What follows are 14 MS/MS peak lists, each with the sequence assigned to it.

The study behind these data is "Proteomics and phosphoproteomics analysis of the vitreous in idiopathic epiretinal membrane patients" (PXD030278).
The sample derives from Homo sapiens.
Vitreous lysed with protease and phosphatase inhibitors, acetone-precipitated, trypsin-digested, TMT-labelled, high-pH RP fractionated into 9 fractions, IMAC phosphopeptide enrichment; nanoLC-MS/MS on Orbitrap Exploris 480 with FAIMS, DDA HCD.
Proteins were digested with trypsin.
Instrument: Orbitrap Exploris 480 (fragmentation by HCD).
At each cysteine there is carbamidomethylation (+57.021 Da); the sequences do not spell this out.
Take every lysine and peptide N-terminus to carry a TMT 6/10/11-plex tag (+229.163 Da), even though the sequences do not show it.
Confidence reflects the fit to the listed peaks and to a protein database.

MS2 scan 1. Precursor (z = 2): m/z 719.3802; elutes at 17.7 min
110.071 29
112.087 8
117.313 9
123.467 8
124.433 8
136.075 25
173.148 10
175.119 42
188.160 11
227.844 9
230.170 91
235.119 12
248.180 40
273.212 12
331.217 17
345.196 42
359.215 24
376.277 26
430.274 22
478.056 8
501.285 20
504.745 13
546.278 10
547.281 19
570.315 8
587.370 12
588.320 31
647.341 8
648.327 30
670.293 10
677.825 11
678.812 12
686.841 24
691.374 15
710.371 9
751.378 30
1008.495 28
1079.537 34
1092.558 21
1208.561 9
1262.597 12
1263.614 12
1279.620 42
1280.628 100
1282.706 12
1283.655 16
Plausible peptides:
1. EAASYQEALAR: confident, 99%
Cleavages seen: 7 of 10
Source protein: Glial fibrillary acidic protein (GFAP, P14136)
Protein positions: 320-330
Fragment matches: {"112.09": "R-NH3 immonium", "136.08": "Y immonium", "175.12": "y(1)", "230.17": "tag ion", "331.22": "a(1)", "359.22": "b(1)", "430.27": "y(4)", "501.29": "b(3)", "570.32": "b(4)-H2O", "588.32": "b(4)", "710.37": "precursor-H2O^2", "751.38": "b(5)", "1008.50": "b(7)", "1079.54": "b(8)"}

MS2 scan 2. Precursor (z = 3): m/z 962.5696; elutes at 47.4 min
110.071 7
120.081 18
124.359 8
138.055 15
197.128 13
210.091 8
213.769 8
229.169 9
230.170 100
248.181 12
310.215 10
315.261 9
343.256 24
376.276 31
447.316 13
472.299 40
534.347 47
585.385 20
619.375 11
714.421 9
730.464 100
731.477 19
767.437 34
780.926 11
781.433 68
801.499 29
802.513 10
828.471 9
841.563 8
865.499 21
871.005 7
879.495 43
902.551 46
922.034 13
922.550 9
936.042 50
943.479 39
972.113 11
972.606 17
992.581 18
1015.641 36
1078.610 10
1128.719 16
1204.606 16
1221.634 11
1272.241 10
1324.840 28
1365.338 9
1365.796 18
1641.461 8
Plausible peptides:
1. LEIENDGGFKPVIITAPVSAK: confident, 99%
Cleavages seen: 16 of 20
Source protein: Cell adhesion molecule-related/down-regulated by oncogenes (CDON, Q4KMG0)
Protein positions: 395-415
Fragment matches: {"120.08": "F immonium", "197.13": "internal PV", "230.17": "tag ion", "310.22": "internal PVI", "315.26": "a(1)", "343.26": "b(1)", "376.28": "y(1)", "447.32": "y(2)", "472.30": "b(2)", "534.35": "y(3)", "585.39": "b(3)", "619.38": "internal GGFK", "714.42": "b(4)", "730.46": "y(5)", "781.43": "b(10)^2", "801.50": "y(6)", "828.47": "b(5)", "841.56": "y(12)^2", "879.50": "b(12)^2", "902.55": "y(7)", "936.04": "b(13)^2", "943.48": "b(6)", "972.11": "y(15)^2", "972.61": "y(15)^2 isotope", "992.58": "b(14)^2", "1015.64": "y(8)", "1078.61": "b(16)^2", "1128.72": "y(9)", "1204.61": "b(9)", "1272.24": "y(20)^2", "1324.84": "y(11)"}

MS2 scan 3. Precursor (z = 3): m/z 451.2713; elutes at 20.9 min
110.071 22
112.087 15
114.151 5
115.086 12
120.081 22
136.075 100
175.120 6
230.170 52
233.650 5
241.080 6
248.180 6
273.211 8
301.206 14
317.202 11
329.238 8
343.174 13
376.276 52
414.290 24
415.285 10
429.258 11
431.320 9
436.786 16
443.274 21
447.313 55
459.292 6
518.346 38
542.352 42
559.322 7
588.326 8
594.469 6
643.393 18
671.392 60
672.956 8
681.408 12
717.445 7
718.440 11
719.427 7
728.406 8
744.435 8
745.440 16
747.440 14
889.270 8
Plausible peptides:
1. ALQEYAAK: confident, 99%
Cleavages seen: 7 of 7
Source protein: Complement component C6 (C6, P13671)
Protein positions: 510-517
Fragment matches: {"136.08": "Y immonium", "230.17": "tag ion", "273.21": "a(1)", "301.21": "b(1)", "376.28": "y(1)", "414.29": "b(2)", "447.31": "y(2)", "518.35": "y(3)", "542.35": "b(3)", "643.39": "a(4)", "671.39": "b(4)", "681.41": "y(4)"}

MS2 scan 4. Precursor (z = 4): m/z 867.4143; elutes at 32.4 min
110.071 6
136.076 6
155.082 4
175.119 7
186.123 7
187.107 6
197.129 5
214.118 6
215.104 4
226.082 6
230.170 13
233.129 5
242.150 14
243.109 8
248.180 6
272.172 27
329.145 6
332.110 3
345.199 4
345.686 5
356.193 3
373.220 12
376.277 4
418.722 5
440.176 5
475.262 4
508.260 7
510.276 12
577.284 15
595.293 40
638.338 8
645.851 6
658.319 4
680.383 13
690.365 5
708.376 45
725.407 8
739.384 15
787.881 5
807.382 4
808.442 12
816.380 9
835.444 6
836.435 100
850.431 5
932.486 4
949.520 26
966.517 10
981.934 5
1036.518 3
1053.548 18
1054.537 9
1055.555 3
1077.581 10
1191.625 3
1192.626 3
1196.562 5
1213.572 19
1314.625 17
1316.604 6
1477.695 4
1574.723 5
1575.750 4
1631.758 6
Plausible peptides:
1. DYSLQIQNVDVTDDGPYTCSVQTQHTPR: confident, 99%
Cleavages seen: 22 of 27
Source protein: Neuronal growth regulator 1 (NEGR1, Q7Z3B1)
Protein positions: 100-127
Fragment matches: {"110.07": "H immonium", "136.08": "Y immonium", "155.08": "internal GP", "175.12": "y(1)", "186.12": "internal NV-CO", "187.11": "internal SV", "214.12": "internal NV", "215.10": "internal VD", "230.17": "tag ion", "242.15": "internal LQ", "243.11": "internal QN", "272.17": "y(2)", "329.15": "internal NVD", "332.11": "internal TDD", "345.20": "b(1)", "356.19": "y(3)-NH3", "373.22": "y(3)", "508.26": "b(2)", "510.28": "y(4)", "577.28": "b(3)-H2O", "595.29": "b(3)", "638.34": "y(5)", "680.38": "a(4)", "690.37": "b(4)-H2O", "708.38": "b(4)", "739.38": "y(6)", "787.88": "y(13)^2", "807.38": "y(14)-H2O^2", "808.44": "a(5)", "816.38": "y(14)^2", "836.44": "b(5)", "932.49": "b(6)-NH3", "949.52": "b(6)", "966.52": "y(8)", "981.93": "y(17)^2", "1036.52": "y(9)-NH3", "1053.55": "y(9)", "1077.58": "b(7)", "1191.63": "b(8)", "1192.63": "b(8) isotope", "1196.56": "y(10)-NH3", "1213.57": "y(10)", "1314.63": "y(11)", "1477.70": "y(12)", "1574.72": "y(13)", "1631.76": "y(14)"}

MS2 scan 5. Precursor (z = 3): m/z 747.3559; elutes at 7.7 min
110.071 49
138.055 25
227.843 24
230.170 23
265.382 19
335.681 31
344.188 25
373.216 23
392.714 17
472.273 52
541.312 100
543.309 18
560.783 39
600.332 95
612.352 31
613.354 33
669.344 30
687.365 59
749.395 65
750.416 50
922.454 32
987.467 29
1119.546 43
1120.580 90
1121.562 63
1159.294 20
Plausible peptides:
1. GAGGQSM(+15.99)SEAPTGDHAPAPTR: probable, 90%
Cleavages seen: 8 of 20
Source protein: Latent-transforming growth factor beta-binding protein 2 (LTBP2, Q14767)
Protein positions: 1390-1410
Fragment matches: {"110.07": "H immonium", "230.17": "tag ion", "373.22": "y(3)", "472.27": "b(4)", "541.31": "y(5)", "600.33": "b(5)", "612.35": "y(6)", "669.34": "b(6)-H2O", "687.37": "b(6)", "749.40": "y(7)", "1119.55": "y(11)"}

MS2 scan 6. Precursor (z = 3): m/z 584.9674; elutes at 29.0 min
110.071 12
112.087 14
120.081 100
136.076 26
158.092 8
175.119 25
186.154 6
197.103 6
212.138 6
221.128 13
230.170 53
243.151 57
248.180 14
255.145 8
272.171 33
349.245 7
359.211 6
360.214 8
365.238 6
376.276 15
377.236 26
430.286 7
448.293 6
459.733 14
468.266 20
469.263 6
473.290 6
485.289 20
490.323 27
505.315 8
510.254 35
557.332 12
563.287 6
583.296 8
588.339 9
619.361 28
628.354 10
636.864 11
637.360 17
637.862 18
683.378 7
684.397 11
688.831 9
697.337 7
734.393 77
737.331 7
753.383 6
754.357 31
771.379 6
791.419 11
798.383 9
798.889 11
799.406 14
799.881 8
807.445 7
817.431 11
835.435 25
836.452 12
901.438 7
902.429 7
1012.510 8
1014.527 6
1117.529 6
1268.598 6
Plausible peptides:
1. FLEDTFGNDGRPR: confident, 99%
Cleavages seen: 9 of 12
Source protein: Lysosomal alpha-mannosidase (MAN2B1, O00754)
Protein positions: 178-190
Fragment matches: {"112.09": "R-NH3 immonium", "120.08": "F immonium", "158.09": "y(1)-NH3", "175.12": "y(1)", "230.17": "tag ion", "243.15": "y(4)^2", "255.15": "y(2)-NH3", "272.17": "y(2)", "349.25": "a(1)", "377.24": "b(1)", "459.73": "y(8)^2", "468.27": "y(4)-NH3", "485.29": "y(4)", "490.32": "b(2)", "510.25": "y(9)^2", "583.30": "y(5)-NH3", "619.36": "b(3)", "688.83": "y(12)^2", "697.34": "y(6)-NH3", "734.39": "b(4)", "753.38": "y(7)-H2O", "754.36": "y(7)-NH3", "771.38": "y(7)", "807.45": "a(5)", "817.43": "b(5)-H2O", "835.44": "b(5)", "901.44": "y(8)-NH3", "1268.60": "b(9)"}

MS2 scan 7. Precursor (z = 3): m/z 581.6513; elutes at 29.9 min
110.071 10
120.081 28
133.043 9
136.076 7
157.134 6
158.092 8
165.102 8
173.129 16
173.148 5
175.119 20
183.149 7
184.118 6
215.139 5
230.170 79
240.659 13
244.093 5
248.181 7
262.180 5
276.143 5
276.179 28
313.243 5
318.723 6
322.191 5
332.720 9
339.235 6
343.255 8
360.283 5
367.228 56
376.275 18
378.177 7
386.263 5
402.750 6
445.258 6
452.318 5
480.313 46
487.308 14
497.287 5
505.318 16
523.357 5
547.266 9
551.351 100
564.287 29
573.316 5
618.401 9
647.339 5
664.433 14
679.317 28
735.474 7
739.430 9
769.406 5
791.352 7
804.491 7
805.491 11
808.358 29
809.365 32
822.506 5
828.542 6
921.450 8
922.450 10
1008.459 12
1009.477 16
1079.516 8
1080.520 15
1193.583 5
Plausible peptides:
1. HLAIASLEDQNFR: confident, 99%
Cleavages seen: 11 of 12
Source protein: Leucine-rich repeat and immunoglobulin-like domain-containing nogo receptor-interacting protein 3 (LINGO3, P0C6S8)
Protein positions: 207-219
Fragment matches: {"110.07": "H immonium", "120.08": "F immonium", "158.09": "y(1)-NH3", "175.12": "y(1)", "184.12": "b(1)^2", "230.17": "tag ion", "240.66": "b(2)^2", "244.09": "internal DQ", "276.18": "b(3)^2", "322.19": "y(2)", "332.72": "b(4)^2", "339.24": "a(1)", "367.23": "b(1)", "402.75": "b(6)-H2O^2", "452.32": "a(2)", "480.31": "b(2)", "523.36": "a(3)", "547.27": "y(4)-NH3", "551.35": "b(3)", "564.29": "y(4)", "664.43": "b(4)", "679.32": "y(5)", "735.47": "b(5)", "804.49": "b(6)-H2O", "808.36": "y(6)", "822.51": "b(6)", "921.45": "y(7)", "1008.46": "y(8)", "1079.52": "y(9)"}

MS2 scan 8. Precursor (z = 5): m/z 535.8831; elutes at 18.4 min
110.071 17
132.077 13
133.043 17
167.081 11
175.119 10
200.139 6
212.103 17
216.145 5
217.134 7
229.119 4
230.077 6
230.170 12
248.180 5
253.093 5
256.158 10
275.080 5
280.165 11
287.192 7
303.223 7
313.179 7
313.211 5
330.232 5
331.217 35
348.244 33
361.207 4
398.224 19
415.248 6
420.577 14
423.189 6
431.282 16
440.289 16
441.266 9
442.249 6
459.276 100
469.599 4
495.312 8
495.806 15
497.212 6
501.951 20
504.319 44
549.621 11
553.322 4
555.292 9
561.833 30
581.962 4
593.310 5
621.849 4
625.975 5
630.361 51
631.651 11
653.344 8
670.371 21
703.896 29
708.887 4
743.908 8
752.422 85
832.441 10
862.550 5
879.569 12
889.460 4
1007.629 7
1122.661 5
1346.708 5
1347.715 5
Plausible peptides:
1. TQPNLDNCPFHDQPHLKR: confident, 99%
Cleavages seen: 13 of 17
Source protein: Cystatin-C (CST3, P01034)
Protein positions: 102-119
Fragment matches: {"110.07": "H immonium", "133.04": "C(cam) immonium", "175.12": "y(1)", "212.10": "internal PN", "229.12": "internal LD", "230.08": "internal DN", "230.17": "tag ion", "253.09": "internal HD", "275.08": "internal NC", "303.22": "a(1)", "331.22": "b(1)", "420.58": "y(8)^3", "431.28": "a(2)", "440.29": "y(5)^2", "441.27": "b(2)-H2O", "442.25": "b(2)-NH3", "459.28": "b(2)", "469.60": "y(9)^3", "495.81": "y(6)-NH3^2", "497.21": "internal PFHD", "501.95": "y(10)^3", "504.32": "y(6)^2", "553.32": "y(7)-NH3^2", "555.29": "y(11)^3", "561.83": "y(7)^2", "593.31": "y(12)^3", "621.85": "y(8)-NH3^2", "630.36": "y(8)^2", "631.65": "y(13)^3", "653.34": "b(4)-NH3", "670.37": "b(4)", "703.90": "y(9)^2", "743.91": "y(10)-NH3^2", "752.42": "y(10)^2", "832.44": "y(11)^2", "862.55": "y(5)-NH3", "879.57": "y(5)", "889.46": "y(12)^2", "1007.63": "y(6)", "1122.66": "y(7)"}

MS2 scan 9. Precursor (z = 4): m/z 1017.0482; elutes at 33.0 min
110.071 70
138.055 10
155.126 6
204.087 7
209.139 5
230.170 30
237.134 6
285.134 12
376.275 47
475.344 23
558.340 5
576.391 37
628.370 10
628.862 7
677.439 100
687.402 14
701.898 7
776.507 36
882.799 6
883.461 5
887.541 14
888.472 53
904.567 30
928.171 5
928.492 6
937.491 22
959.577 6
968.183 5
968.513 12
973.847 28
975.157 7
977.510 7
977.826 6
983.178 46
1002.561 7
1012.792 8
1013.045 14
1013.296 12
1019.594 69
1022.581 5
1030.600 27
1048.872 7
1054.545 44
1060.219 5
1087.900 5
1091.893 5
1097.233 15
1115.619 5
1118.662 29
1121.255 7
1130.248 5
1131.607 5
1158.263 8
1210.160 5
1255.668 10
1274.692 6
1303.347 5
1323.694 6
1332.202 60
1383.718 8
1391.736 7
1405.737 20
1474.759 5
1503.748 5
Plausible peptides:
1. GKWERPFEVKDTEEEDFHVDQVTTVK: confident, 99%
Cleavages seen: 15 of 25
Source protein: Alpha-1-antitrypsin (SERPINA1, P01009)
Protein positions: 216-241
Fragment matches: {"110.07": "H immonium", "209.14": "internal HV-CO", "230.17": "tag ion", "237.13": "internal HV", "285.13": "internal FH", "376.28": "y(1)", "475.34": "y(2)", "558.34": "b(5)^2", "576.39": "y(3)", "628.37": "y(9)^2", "677.44": "y(4)", "687.40": "b(11)^3", "701.90": "y(10)^2", "776.51": "y(5)", "887.54": "y(6)-NH3", "904.57": "y(6)", "937.49": "b(17)^3", "959.58": "b(4)", "983.18": "b(18)^3", "1002.56": "y(7)-NH3", "1012.79": "precursor-NH3^4", "1013.05": "precursor-NH3^4 isotope", "1013.30": "precursor-NH3^4 2nd isotope", "1019.59": "y(7)", "1030.60": "b(11)^2", "1054.55": "b(20)^3", "1097.23": "b(21)^3", "1118.66": "y(8)", "1130.25": "b(22)^3", "1210.16": "b(14)^2", "1274.69": "b(15)^2", "1323.69": "b(16)-NH3^2", "1332.20": "b(16)^2", "1405.74": "b(17)^2"}

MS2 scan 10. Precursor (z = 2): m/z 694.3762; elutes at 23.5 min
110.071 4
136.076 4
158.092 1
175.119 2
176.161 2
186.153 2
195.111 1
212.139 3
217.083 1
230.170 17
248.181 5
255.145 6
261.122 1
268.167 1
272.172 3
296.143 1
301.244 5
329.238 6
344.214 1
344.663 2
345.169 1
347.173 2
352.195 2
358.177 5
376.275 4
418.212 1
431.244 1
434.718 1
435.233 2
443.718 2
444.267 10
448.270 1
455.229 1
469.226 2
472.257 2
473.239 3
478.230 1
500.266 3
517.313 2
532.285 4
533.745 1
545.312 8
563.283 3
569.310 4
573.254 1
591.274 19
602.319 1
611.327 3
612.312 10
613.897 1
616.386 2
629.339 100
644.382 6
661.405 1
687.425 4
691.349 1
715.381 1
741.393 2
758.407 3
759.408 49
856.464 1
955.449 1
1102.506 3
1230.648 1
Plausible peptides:
1. VDTVDPPYPR: confident, 99%
Cleavages seen: 9 of 9
Source protein: Vitronectin (VTN, P04004)
Protein positions: 454-463
Fragment matches: {"136.08": "Y immonium", "158.09": "y(1)-NH3", "175.12": "y(1)", "195.11": "internal PP", "217.08": "internal DT", "230.17": "tag ion", "255.15": "y(2)-NH3", "261.12": "internal PY", "272.17": "y(2)", "301.24": "a(1)", "329.24": "b(1)", "358.18": "internal PPY", "418.21": "y(3)-NH3", "435.23": "y(3)", "444.27": "b(2)", "455.23": "internal PPYP", "517.31": "a(3)", "532.29": "y(4)", "545.31": "b(3)", "612.31": "y(5)-NH3", "616.39": "a(4)", "629.34": "y(5)", "644.38": "b(4)", "741.39": "b(5)-H2O", "759.41": "b(5)", "856.46": "b(6)"}

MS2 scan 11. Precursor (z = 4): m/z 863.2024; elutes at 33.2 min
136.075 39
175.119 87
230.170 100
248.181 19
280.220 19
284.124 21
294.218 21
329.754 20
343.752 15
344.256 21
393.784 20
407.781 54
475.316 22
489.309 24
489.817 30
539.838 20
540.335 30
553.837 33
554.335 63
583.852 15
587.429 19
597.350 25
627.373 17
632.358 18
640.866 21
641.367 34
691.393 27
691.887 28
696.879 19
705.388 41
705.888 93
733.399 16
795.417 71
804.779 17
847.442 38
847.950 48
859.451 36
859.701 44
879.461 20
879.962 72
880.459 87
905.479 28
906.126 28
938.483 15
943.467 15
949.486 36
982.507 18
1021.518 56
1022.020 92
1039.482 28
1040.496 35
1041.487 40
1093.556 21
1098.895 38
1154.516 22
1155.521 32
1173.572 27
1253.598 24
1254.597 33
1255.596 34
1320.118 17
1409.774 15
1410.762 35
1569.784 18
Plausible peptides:
1. KVQYESSEPADFKVDEDGMVYAVR: confident, 99%
Cleavages seen: 14 of 23
Source protein: Cadherin-2 (CDH2, P19022)
Protein positions: 68-91
Fragment matches: {"136.08": "Y immonium", "175.12": "y(1)", "230.17": "tag ion", "284.12": "internal PAD", "294.22": "b(1)^2", "343.75": "b(2)^2", "407.78": "b(3)^2", "489.31": "b(4)^2", "553.84": "b(5)^2", "587.43": "b(1)", "597.35": "b(6)^2", "632.36": "b(7)-NH3^2", "640.87": "b(7)^2", "691.39": "internal ADFK", "696.88": "b(8)-NH3^2", "705.39": "b(8)^2", "795.42": "y(7)", "879.46": "y(13)^2", "1039.48": "y(9)", "1154.52": "y(10)", "1253.60": "y(11)", "1254.60": "y(11) isotope", "1255.60": "y(11) 2nd isotope", "1409.77": "b(8)"}

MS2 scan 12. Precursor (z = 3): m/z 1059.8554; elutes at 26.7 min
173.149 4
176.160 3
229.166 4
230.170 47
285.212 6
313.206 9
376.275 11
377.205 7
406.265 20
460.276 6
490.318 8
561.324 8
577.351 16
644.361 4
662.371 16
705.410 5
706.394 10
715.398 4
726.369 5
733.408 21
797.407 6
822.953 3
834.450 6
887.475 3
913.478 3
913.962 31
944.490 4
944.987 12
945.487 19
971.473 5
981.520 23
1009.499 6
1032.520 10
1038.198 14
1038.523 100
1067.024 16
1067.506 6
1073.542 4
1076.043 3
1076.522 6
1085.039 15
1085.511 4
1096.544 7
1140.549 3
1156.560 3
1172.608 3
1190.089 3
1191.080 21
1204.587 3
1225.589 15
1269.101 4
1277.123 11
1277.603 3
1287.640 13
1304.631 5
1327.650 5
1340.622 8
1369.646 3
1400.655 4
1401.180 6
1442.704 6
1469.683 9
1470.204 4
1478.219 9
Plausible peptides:
1. M(+15.99)FTTAPDQVDKEDEDFQESNK: confident, 99%
Cleavages seen: 17 of 20
Source protein: Ceruloplasmin (CP, P00450)
Protein positions: 599-619
Fragment matches: {"230.17": "tag ion", "376.28": "y(1)", "377.21": "b(1)", "460.28": "b(2)-CH4SO", "490.32": "y(2)", "561.32": "b(3)-CH4SO", "577.35": "y(3)", "662.37": "b(4)-CH4SO", "706.39": "y(4)", "726.37": "b(4)", "733.41": "b(5)-CH4SO", "797.41": "b(5)", "834.45": "y(5)", "913.96": "y(11)^2", "945.49": "b(7)-CH4SO", "971.47": "y(12)^2", "981.52": "y(6)", "1038.52": "precursor-CH4SO^3", "1073.54": "b(8)-CH4SO", "1076.04": "y(14)-H2O^2", "1076.52": "y(14)-NH3^2", "1085.04": "y(14)^2", "1096.54": "y(7)", "1172.61": "b(9)-CH4SO", "1191.08": "y(16)^2", "1225.59": "y(8)", "1277.12": "y(18)^2", "1287.64": "b(10)-CH4SO", "1327.65": "y(19)^2", "1340.62": "y(9)", "1401.18": "y(20)^2"}

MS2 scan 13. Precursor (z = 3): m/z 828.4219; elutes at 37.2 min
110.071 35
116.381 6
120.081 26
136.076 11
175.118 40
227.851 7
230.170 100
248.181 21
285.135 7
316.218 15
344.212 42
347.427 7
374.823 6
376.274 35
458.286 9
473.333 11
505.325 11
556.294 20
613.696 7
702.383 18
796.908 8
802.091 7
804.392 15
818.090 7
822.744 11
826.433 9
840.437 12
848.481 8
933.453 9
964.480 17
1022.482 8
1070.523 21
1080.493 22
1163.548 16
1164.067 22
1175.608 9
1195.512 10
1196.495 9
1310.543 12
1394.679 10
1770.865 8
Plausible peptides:
1. NPDFLKDDFEGQLESDR: probable, 90%
Cleavages seen: 7 of 16
Source protein: Reelin (RELN, P78509)
Protein positions: 2165-2181
Fragment matches: {"120.08": "F immonium", "175.12": "y(1)", "230.17": "tag ion", "316.22": "a(1)", "344.21": "b(1)", "556.29": "b(3)", "702.38": "b(8)^2", "804.39": "y(7)", "822.74": "precursor-NH3^3", "840.44": "b(10)^2", "964.48": "y(14)^2", "1070.52": "y(16)^2", "1080.49": "y(9)", "1195.51": "y(10)", "1310.54": "y(11)"}

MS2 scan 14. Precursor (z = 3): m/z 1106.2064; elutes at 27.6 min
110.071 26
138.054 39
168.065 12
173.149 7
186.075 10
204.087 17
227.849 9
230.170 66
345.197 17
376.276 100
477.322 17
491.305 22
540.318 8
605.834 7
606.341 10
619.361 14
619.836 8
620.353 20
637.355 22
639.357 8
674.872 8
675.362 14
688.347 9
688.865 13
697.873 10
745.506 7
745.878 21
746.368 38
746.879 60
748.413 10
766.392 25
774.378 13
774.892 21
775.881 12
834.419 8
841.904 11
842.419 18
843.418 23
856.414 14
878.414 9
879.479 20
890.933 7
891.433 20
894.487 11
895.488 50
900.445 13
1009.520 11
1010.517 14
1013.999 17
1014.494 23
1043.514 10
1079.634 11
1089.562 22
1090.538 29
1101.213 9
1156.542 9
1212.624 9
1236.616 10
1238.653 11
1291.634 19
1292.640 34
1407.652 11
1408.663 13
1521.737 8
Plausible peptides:
1. DKATFGCHDGYSLDGPEEIECTK: confident, 99%
Cleavages seen: 11 of 22
Source protein: Beta-2-glycoprotein 1 (APOH, P02749)
Protein positions: 228-250
Fragment matches: {"110.07": "H immonium", "230.17": "tag ion", "345.20": "b(1)", "376.28": "y(1)", "477.32": "y(2)", "619.84": "b(7)^2", "637.36": "y(3)", "745.51": "a(3)", "745.88": "b(9)^2", "766.39": "y(4)", "774.38": "b(10)^2", "879.48": "y(5)", "890.93": "b(12)-NH3^2", "1090.54": "b(16)^2", "1238.65": "b(7)", "1291.63": "y(9)"}